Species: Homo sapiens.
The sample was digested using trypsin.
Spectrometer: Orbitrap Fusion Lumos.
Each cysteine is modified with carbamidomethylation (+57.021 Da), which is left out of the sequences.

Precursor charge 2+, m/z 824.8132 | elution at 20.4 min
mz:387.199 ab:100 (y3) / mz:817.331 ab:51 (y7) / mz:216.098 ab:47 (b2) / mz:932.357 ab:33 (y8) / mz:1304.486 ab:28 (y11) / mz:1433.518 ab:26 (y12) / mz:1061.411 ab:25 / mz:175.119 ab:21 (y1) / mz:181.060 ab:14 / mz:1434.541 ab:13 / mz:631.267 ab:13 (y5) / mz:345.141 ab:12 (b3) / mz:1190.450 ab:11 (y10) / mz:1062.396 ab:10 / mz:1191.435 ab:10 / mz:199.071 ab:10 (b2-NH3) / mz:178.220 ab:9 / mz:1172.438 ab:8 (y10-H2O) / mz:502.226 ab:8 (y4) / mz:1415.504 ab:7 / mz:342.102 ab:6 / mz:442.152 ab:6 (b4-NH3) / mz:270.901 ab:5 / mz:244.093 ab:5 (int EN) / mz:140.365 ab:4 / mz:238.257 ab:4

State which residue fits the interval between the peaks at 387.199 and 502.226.
That is a gap of 115.027, so it matches aspartate (D) (residue mass 115.027).

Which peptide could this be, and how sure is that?
SQENEEDGEEDPDR (confidence 99%)

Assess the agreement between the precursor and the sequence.
Compared with the calculated m/z (824.8139), the error amounts to -0.8 ppm.

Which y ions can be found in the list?
y1, y3, y4, y5, y7, y8, y10, y11 and y12.